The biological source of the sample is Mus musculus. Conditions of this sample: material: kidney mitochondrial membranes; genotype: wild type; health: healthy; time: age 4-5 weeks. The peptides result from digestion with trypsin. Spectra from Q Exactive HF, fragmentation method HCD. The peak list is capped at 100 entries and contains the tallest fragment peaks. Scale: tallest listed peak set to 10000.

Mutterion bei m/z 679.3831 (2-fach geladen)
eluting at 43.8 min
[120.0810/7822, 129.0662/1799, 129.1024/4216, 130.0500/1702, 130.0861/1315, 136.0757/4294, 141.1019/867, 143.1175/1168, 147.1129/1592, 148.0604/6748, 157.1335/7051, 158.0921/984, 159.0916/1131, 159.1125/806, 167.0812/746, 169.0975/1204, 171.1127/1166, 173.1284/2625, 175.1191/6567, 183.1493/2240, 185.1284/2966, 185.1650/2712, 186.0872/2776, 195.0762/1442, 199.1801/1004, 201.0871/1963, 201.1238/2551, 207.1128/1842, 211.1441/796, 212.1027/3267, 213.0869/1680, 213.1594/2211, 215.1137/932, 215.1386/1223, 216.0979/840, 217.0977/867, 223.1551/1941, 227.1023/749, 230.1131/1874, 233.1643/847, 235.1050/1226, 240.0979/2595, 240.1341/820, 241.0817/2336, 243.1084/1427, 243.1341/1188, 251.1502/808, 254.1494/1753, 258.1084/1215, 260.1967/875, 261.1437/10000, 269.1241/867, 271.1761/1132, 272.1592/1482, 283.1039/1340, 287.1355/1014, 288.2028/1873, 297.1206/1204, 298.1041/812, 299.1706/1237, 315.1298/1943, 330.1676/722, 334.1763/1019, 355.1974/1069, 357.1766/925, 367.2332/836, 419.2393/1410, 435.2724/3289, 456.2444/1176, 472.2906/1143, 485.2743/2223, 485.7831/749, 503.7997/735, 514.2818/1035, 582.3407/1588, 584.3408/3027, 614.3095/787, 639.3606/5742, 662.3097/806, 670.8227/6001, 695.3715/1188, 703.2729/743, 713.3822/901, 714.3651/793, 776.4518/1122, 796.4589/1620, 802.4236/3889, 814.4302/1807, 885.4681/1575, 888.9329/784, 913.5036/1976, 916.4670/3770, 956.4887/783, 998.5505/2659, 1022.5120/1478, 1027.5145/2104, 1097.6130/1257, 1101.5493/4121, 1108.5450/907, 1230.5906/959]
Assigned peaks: y1 (148.06), y2 (261.14), b2 (185.13), b3 (272.16), b5 (514.28), b9 (885.47), b10 (998.55), b11 (1097.61), y1-18 (130.05), y2-18 (243.13), y9-17 (956.49), b3-18 (254.15), b4-18 (367.23), a2 (157.13), internal SLE (330.17), internal GEGL (357.18)
Candidate sequences:
1. AISLEKGEGLVLE (0.99)
Chemical formula: C60H104N14O21; Matched intensity: 22%; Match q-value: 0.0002; From protein: Amino acid transporter heavy chain SLC3A1 (Slc3a1, Q91WV7); Location: 637-649; Taxon: Mus musculus; Cleavage: one end was not made by the enzyme